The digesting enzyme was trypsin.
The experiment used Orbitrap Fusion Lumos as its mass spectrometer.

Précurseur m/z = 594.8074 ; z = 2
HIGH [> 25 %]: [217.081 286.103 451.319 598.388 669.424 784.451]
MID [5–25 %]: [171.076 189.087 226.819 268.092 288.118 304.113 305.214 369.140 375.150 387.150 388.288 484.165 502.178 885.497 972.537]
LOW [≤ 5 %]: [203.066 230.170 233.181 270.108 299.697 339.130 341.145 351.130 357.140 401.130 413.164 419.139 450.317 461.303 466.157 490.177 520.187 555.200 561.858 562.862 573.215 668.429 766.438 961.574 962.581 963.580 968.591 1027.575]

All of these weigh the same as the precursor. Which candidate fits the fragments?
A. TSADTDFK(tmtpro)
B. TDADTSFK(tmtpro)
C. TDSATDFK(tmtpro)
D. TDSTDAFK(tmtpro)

Option D. Matched b and y ions per candidate: 4 for A, 5 for B, 7 for C and 9 for D.

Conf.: 99%
Peaks accounted for: a2 189.09 | int(DS) 203.07 | b2 217.08 | int(TDA-H2O) 270.11 | b3-H2O 286.10 | int(TDA) 288.12 | b3 304.11 | tag ion 305.21 | int(STDA) 375.15 | b4-H2O 387.15 | int(DSTD) 419.14 | y1 451.32 | b5-H2O 502.18 | b5 520.19 | b6-H2O 573.22 | y2 598.39 | y3 669.42 | y4-H2O 766.44 | y4 784.45 | y5 885.50 | y6 972.54